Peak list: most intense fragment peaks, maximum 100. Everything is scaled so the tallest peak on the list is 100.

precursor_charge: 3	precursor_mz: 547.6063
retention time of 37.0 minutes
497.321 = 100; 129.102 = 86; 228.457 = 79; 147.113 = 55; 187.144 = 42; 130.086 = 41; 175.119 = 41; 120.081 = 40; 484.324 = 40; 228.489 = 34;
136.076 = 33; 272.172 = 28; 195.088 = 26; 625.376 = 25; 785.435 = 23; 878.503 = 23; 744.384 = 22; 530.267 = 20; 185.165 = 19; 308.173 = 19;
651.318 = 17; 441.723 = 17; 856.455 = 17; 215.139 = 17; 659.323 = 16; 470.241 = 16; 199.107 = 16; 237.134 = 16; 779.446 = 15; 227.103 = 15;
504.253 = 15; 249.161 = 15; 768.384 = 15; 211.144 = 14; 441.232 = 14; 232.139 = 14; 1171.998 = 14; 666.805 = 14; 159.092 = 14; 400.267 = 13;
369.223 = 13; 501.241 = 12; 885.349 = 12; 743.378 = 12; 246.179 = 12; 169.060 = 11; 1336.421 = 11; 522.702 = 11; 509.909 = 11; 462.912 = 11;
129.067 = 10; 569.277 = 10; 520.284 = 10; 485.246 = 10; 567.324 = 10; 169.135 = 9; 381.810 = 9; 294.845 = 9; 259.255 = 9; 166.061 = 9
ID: LPECGSGDGSLQPPRK [90%]
Modified residues: none
Elemental formula: C68H113N21O24S
Calculated monoisotopic mass: 1639.7988 Da
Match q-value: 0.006
Protein match: DNA-directed RNA polymerase, mitochondrial (POLRMT, O00411)
Position in protein: 91-106
Species: Homo sapiens
Fragment ions: 129.10: y1-H2O+ | 130.09: y1-NH3+ | 147.11: y1+ | 211.14: b2+ | 249.16: y4++ | 400.27: y3+ | 497.32: y4+ | 509.91: y15+++ | 625.38: y5+ | 651.32: y13++ | 885.35: b10-H2O+

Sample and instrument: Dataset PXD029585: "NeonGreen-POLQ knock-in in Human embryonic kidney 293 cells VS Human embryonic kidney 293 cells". Species: Homo sapiens. Conditions of this sample: strain: HEK-293T; material: nuclear extract; extract: mNeonGreen-Trap immunoprecipitation. Digestion enzyme: trypsin. These are HCD spectra acquired on Orbitrap Exploris 480.